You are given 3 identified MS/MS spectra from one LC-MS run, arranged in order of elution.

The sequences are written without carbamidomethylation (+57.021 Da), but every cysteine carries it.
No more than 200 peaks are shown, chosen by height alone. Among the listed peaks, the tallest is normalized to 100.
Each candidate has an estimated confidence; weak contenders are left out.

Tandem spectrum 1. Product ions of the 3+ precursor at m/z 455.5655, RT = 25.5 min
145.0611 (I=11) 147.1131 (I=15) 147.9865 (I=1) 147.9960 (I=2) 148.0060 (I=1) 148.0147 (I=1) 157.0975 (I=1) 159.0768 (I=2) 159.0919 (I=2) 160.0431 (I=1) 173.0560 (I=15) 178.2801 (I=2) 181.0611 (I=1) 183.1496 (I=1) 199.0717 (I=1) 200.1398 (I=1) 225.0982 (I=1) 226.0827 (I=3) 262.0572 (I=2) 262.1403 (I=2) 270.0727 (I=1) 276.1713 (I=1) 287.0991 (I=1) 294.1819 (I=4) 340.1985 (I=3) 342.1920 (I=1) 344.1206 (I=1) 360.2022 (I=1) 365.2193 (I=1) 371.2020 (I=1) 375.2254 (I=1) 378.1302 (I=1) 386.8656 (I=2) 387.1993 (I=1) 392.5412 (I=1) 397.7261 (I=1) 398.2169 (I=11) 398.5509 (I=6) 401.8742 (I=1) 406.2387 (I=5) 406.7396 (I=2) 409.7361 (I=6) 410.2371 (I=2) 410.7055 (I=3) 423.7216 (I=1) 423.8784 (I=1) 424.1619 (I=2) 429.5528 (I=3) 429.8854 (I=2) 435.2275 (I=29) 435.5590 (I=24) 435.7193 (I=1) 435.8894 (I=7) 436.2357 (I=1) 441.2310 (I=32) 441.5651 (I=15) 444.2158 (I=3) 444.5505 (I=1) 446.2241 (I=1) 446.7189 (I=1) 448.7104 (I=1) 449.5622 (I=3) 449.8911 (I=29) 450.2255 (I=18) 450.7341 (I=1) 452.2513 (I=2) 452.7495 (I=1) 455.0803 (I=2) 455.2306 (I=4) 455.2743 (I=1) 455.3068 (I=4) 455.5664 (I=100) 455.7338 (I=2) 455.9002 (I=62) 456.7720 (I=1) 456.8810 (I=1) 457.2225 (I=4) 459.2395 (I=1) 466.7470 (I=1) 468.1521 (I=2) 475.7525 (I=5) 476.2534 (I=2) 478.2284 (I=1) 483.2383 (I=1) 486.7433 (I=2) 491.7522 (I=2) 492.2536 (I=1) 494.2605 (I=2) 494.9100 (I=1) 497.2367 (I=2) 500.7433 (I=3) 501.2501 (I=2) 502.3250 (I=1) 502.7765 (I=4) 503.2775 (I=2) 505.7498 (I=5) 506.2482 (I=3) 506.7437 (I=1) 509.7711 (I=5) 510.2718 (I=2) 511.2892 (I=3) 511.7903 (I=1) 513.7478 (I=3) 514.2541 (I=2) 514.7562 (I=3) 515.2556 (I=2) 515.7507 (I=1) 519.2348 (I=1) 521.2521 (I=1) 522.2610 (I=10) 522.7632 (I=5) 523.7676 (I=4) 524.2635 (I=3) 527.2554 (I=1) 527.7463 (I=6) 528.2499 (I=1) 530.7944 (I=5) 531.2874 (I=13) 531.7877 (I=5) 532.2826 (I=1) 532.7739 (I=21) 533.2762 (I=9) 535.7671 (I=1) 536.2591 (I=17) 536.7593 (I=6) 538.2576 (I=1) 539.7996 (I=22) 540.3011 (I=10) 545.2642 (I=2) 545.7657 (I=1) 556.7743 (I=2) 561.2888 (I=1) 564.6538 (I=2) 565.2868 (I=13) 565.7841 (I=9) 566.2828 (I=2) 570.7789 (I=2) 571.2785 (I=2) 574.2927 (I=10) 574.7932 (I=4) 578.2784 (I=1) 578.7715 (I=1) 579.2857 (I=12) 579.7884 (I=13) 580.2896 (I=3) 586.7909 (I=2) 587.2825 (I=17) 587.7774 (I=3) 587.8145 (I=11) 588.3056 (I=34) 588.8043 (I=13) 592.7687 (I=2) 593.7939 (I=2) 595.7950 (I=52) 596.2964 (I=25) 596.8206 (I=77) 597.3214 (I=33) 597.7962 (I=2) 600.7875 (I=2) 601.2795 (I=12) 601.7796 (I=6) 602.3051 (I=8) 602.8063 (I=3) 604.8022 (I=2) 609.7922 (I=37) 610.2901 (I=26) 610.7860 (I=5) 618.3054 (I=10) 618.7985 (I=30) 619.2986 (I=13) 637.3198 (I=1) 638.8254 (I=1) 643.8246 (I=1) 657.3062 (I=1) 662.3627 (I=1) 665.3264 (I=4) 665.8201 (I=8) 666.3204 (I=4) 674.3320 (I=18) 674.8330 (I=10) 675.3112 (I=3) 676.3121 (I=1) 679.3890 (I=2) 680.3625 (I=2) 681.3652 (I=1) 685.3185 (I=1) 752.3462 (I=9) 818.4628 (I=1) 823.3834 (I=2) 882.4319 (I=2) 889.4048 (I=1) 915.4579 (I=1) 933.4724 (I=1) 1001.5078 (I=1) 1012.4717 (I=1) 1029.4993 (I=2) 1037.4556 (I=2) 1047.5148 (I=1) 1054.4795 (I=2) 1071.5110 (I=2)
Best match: (carb)-ENGWRARSAFK
ID confidence: 90%
Modified residues: carbamylation on the N-terminus
Theoretical neutral mass: 1363.6745 Da
Matched intensity: 54%
Residues the ladder does not order: W4-R5, A6-R7
Marked peaks:
455.5664,precursor(3+)
596.8206,y10(2+)
455.9002,precursor(3+) isotope
609.7922,b10(2+)
588.3056,y10-NH3(2+)
597.3214,y10(2+) isotope
449.8911,precursor-NH3(3+)
435.2275,y4-NH3
610.2901,b10(2+) isotope
539.7996,y9(2+)
450.2255,precursor-NH3(3+) isotope
536.2591,b9(2+)
173.0560,b1
147.1131,y1
531.2874,y9-NH3(2+)
588.8043,y10-NH3(2+) isotope
601.2795,b10-NH3(2+)
145.0611,a1
398.2169,y10(3+)
587.8145,y10-H2O(2+)
540.3011,y9(2+) isotope
536.7593,b9(2+) isotope
409.7361,y7-NH3(2+)
601.7796,b10-NH3(2+) isotope
398.5509,y10(3+) isotope
527.7463,b9-NH3(2+)
531.7877,y9-NH3(2+) isotope
610.7860,b10(2+) 2nd isotope
530.7944,y9-H2O(2+)
294.1819,y2
457.2225,b7(2+)
502.7765,y8-NH3(2+)
500.7433,b8(2+)
511.2892,y8(2+)
449.5622,precursor-H2O(3+)
340.1985,y6(2+)
159.0768,internal SA
159.0919,imm(W)
1054.4795,b9-NH3
410.2371,y7-NH3(2+) isotope
452.2513,y4
514.2541,internal NGWR
679.3890,y6
600.7875,b10-H2O(2+)
1071.5110,b9
503.2775,y8-NH3(2+) isotope
818.4628,y7-NH3
448.7104,b7-NH3(2+)
662.3627,y6-NH3
511.7903,y8(2+) isotope
528.2499,b9-NH3(2+) isotope
360.2022,y9(3+)
344.1206,b3
287.0991,b2
270.0727,b2-NH3
276.1713,y2-H2O
527.2554,b9-H2O(2+)
365.2193,y3

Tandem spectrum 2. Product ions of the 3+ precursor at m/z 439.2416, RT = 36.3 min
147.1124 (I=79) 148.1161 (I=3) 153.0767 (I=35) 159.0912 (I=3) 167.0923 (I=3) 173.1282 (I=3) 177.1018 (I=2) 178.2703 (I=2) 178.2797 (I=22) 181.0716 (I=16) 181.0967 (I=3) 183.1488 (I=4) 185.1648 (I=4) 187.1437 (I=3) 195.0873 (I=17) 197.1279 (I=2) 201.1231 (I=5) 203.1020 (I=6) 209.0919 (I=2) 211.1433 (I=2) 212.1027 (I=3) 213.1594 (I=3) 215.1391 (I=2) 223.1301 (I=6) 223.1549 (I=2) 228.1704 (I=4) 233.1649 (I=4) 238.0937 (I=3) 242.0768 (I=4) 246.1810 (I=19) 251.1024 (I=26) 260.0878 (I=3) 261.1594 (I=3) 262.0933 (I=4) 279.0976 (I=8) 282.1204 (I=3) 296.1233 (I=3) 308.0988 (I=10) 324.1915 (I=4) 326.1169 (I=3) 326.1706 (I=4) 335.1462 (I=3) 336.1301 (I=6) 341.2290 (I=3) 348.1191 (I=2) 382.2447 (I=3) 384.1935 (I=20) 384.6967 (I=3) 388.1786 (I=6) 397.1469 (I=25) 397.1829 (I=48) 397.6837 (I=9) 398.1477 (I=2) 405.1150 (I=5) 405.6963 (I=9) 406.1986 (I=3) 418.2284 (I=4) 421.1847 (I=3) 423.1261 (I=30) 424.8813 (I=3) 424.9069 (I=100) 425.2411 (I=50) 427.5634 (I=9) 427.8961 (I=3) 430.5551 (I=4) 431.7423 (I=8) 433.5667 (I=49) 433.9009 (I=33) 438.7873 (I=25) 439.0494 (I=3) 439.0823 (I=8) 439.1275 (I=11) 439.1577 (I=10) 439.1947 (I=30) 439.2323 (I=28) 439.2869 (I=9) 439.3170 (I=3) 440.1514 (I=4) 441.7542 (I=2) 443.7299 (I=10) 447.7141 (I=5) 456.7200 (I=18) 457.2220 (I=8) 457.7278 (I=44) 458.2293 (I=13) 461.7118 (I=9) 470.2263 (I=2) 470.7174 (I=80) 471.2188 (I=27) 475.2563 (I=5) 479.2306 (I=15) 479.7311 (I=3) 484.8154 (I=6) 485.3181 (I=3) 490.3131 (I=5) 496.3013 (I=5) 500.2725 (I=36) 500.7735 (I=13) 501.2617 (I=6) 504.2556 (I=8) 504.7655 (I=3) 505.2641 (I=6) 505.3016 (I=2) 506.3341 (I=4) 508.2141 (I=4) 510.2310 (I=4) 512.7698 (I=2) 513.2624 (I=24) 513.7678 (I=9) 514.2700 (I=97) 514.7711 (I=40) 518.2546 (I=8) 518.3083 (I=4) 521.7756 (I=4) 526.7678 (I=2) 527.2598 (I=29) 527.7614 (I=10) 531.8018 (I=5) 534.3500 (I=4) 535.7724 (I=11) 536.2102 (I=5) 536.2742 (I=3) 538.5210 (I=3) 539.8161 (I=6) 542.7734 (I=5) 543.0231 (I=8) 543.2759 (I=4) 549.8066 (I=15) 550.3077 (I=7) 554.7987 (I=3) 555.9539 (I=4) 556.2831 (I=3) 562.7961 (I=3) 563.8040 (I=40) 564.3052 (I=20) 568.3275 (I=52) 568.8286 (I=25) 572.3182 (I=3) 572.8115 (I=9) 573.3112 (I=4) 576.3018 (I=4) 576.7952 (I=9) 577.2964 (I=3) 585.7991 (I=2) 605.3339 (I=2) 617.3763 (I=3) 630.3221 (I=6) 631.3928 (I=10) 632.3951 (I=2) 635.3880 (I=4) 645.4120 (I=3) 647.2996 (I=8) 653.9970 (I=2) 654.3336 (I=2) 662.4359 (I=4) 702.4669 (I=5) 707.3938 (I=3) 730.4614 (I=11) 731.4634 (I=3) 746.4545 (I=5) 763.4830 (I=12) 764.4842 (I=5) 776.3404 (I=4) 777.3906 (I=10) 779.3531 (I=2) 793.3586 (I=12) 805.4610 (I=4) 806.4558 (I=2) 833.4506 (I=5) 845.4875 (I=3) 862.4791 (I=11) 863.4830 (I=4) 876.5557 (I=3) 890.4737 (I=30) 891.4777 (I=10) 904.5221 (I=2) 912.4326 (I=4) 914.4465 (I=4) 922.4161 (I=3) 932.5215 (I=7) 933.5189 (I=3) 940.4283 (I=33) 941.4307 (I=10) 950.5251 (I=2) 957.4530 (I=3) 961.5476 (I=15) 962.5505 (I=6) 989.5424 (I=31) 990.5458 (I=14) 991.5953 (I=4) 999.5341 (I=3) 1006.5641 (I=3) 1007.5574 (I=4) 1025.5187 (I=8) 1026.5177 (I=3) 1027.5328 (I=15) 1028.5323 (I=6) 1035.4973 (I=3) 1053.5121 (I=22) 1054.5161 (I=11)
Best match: (carb)-HGSDITRFLVK
ID confidence: 90%
Modified residues: carbamylation on the N-terminus
Theoretical neutral mass: 1314.7044 Da
Matched intensity: 34%
Residues the ladder does not order: D4-I5
Marked peaks:
470.7174,b8-NH3(2+)
147.1124,y1
568.3275,y10(2+)
433.5667,precursor-NH3(3+)
397.1829,b7-NH3(2+)
153.0767,a1
940.4283,b8-NH3
433.9009,precursor-NH3(3+) isotope
527.2598,b9-NH3(2+)
471.2188,b8-NH3(2+) isotope
568.8286,y10(2+) isotope
1053.5121,b9-NH3
246.1810,y2
181.0716,b1
479.2306,b8(2+)
763.4830,y6
793.3586,b7-NH3
535.7724,b9(2+)
1054.5161,b9-NH3 isotope
941.4307,b8-NH3 isotope
527.7614,b9-NH3(2+) isotope
576.7952,b10-NH3(2+)
405.6963,b7(2+)
397.6837,b7-NH3(2+) isotope
539.8161,y9(2+)
746.4545,y6-NH3
764.4842,y6 isotope
496.3013,y8(2+)
576.3018,b10-H2O(2+)
506.3341,y4
518.3083,internal ITRF
228.1704,y2-H2O
991.5953,y8
662.4359,y5
242.0768,internal GSD-H2O
645.4120,y5-NH3
536.2742,b9(2+) isotope
406.1986,b7(2+) isotope
238.0937,b2
957.4530,b8
260.0878,internal GSD
479.7311,b8(2+) isotope
577.2964,b10-NH3(2+) isotope
148.1161,y1 isotope
382.2447,y6(2+)
470.2263,b8-H2O(2+)
526.7678,b9-H2O(2+)

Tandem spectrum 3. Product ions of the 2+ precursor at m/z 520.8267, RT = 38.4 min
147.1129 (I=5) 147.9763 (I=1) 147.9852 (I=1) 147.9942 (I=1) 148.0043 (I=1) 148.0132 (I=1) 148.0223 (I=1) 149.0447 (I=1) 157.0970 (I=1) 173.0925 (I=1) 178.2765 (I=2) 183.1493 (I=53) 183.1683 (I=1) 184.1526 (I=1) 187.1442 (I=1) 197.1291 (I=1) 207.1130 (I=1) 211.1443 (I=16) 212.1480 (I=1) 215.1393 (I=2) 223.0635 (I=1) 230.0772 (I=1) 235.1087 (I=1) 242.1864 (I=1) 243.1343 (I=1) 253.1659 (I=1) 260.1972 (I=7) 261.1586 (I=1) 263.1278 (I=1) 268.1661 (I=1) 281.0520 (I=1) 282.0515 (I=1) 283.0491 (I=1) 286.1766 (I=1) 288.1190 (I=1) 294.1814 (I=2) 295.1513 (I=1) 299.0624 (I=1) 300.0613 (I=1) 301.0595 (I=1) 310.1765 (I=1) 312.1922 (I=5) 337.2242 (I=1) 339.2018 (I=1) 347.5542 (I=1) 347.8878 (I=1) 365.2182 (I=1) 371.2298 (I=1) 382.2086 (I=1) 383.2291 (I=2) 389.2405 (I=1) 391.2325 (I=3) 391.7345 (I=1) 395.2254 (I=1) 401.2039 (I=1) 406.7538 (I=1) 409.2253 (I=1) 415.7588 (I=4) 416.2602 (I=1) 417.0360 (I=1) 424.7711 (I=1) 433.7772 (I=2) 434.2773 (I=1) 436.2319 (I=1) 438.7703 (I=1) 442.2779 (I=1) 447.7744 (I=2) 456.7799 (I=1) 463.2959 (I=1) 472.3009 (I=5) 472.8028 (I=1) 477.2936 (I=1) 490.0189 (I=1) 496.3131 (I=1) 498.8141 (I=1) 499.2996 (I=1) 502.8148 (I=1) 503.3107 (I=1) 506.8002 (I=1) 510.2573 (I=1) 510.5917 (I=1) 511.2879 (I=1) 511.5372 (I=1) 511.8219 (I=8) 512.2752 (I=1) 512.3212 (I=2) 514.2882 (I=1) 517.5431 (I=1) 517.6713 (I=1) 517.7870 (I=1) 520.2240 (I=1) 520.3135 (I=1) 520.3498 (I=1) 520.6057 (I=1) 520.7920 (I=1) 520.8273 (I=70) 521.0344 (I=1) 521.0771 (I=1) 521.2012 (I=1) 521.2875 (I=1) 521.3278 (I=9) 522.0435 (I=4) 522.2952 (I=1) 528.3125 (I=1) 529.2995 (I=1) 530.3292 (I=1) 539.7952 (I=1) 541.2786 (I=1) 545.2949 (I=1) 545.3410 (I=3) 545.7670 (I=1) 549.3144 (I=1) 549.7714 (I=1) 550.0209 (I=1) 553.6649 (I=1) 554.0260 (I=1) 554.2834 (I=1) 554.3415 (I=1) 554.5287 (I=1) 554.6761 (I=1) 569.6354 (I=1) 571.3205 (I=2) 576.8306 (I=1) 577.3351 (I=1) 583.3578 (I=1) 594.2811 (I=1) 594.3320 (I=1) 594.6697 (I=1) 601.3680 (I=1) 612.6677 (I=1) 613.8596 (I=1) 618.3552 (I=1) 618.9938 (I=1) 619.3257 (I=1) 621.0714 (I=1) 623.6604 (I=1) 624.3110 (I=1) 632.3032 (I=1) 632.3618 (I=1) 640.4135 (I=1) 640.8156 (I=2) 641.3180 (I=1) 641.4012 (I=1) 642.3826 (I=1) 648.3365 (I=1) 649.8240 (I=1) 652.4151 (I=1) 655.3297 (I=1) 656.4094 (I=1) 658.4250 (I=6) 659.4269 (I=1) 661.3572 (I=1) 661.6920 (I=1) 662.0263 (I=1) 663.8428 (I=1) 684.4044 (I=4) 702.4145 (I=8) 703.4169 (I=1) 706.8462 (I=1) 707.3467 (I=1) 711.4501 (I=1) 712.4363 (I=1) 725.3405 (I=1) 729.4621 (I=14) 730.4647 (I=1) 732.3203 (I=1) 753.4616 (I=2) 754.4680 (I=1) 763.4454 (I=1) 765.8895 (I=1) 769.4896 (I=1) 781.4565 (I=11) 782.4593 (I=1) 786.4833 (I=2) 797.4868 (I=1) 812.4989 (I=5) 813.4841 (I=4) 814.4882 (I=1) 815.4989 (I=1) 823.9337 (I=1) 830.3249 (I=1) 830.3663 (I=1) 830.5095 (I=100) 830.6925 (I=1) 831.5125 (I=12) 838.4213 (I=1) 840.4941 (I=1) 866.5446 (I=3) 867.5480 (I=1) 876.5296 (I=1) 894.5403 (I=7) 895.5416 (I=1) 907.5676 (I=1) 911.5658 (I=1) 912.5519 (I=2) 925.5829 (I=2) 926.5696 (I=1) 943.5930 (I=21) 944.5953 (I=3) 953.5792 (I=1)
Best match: PITAIREIK
ID confidence: 85%
Other candidates: PITALREIK (10%)
Modified residues: none
Theoretical neutral mass: 1039.6390 Da
Matched intensity: 80%
Residues the ladder does not order: none
Marked peaks for the leading candidate:
830.5095,y7
520.8273,precursor(2+)
183.1493,a2
943.5930,y8
211.1443,b2
729.4621,y6
831.5125,y7 isotope
781.4565,b7
511.8219,precursor-H2O(2+)
260.1972,y2
894.5403,b8
658.4250,y5
147.1129,y1
312.1922,b3
472.3009,y8(2+)
812.4989,y7-H2O
415.7588,y7(2+)
813.4841,y7-NH3
391.2325,b7(2+)
866.5446,a8
545.3410,y4
944.5953,y8 isotope
753.4616,a7
925.5829,y8-H2O
512.3212,internal IREI
447.7744,b8(2+)
215.1393,internal IT
383.2291,b4
294.1814,b3-H2O
730.4647,y6 isotope
184.1526,a2 isotope
926.5696,y8-NH3
652.4151,b6
187.1442,internal IT-CO
442.2779,internal TAIR
782.4593,b7 isotope
463.2959,y8-H2O(2+)
895.5416,b8 isotope
268.1661,internal ITA-H2O
659.4269,y5 isotope
365.2182,b4-H2O
391.7345,b7(2+) isotope
711.4501,y6-H2O
416.2602,y7(2+) isotope
242.1864,y2-H2O
472.8028,y8(2+) isotope
712.4363,y6-NH3
640.4135,y5-H2O
763.4454,b7-H2O
371.2298,y3-H2O
389.2405,y3
867.5480,a8 isotope
406.7538,y7-H2O(2+)
814.4882,y7-NH3 isotope
496.3131,b5
212.1480,b2 isotope
243.1343,internal EI
754.4680,a7 isotope
528.3125,y4-NH3
173.0925,internal TA
438.7703,b8-H2O(2+)
641.4012,y5-NH3
286.1766,internal ITA
876.5296,b8-H2O
197.1291,internal IT-H2O

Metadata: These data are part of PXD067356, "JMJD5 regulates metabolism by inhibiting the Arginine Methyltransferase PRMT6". Species listed for the study: Homo sapiens and Mus musculus. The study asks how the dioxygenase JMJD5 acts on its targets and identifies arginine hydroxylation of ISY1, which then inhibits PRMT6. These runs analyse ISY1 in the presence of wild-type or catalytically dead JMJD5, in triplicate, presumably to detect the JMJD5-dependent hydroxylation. Recorded for this sample: genotype: JMJD5 catalytically dead mutant. The enzyme used for digestion was trypsin. Setup: Orbitrap Fusion Lumos, HCD.